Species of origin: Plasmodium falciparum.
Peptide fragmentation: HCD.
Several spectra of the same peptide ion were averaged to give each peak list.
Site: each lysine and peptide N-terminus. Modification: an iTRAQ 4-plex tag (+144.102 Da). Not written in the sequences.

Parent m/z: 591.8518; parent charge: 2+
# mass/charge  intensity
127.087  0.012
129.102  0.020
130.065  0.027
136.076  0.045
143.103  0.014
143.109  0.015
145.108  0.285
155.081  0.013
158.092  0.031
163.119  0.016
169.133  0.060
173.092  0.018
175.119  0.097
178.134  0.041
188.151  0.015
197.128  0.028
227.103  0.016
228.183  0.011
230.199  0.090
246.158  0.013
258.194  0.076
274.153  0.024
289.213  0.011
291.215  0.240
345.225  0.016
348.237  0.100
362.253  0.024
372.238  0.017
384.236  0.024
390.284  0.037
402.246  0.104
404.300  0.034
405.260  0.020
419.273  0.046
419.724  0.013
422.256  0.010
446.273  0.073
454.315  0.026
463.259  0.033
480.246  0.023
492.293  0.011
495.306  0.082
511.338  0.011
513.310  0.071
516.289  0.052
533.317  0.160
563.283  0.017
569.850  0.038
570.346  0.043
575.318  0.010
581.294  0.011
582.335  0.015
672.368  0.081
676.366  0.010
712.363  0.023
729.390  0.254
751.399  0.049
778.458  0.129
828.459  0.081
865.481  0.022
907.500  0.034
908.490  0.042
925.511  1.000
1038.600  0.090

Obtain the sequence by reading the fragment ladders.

From precursor m/z 591.8518 and charge 2+, the neutral mass comes to 1181.689 Da.

y ions read from the C-terminal end; the starting point is water plus a proton (19.018):
y1 175.119: +156.101 = R
y3 345.225: +170.106 = perhaps A + V, or G + L/I (order unknown)
y4 446.273: +101.048 = T
y5 575.318: +129.045 = E
y6 672.368: +97.050 = P
y7 729.390: +57.022 = G
y8 828.459: +99.069 = V
y9 925.511: +97.052 = P
Remainder from the last y ion to MH+: 257.19 = L/I with the terminal +144.10

We read the b series from the N-terminus, starting from a proton (1.007):
b1 258.194: +257.187 = L/I with the terminal +144.10
b3 454.315: +196.121 = perhaps P + V (order unknown)
b4 511.338: +57.023 = G

Sequence with mass gaps: LPVGPET<170.106>R. Leu and Ile weigh the same, so both are written L.

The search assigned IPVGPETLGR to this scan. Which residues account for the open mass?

- LG: calculated 170.106, observed 170.106
Calculated mass 1181.689 Da; observed 1181.689 Da.

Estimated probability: 99%
Assignments: internal-GP-CO (127.087); intact tag (145.108); internal-GP (155.081); y1-NH3 (158.092); internal-PV-CO (169.133); y1 (175.119); internal-PV (197.128); internal-PE (227.103); a1 (230.199); b1 (258.194); y3 (345.225); y4 (446.273); b3 (454.315); y9^2 (463.259); internal-PVGPE (480.246); b4 (511.338); y5 (575.318); internal-PVGPET (581.294); y6 (672.368); y7-NH3 (712.363); y7 (729.390); y8 (828.459); y9-H2O (907.500); y9-NH3 (908.490); y9 (925.511)